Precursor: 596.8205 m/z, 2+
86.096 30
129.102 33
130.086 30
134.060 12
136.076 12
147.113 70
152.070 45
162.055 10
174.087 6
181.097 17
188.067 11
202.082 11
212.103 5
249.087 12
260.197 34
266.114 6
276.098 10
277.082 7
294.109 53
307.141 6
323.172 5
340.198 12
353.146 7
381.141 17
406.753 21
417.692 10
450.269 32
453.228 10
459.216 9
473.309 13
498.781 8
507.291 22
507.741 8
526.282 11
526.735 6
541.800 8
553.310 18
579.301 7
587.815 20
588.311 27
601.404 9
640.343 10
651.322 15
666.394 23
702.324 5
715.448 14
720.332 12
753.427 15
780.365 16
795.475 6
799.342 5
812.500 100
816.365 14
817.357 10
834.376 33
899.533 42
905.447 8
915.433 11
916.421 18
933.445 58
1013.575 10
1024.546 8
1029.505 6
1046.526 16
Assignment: not identified

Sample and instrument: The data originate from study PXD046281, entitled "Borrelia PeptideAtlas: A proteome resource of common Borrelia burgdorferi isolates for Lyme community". Origin (species): Borreliella burgdorferi. Conditions of this sample: run type: fraction series; strain: B31-5A4; extract: total proteome, high pH reversed-phase fractionation; fraction: fraction 12.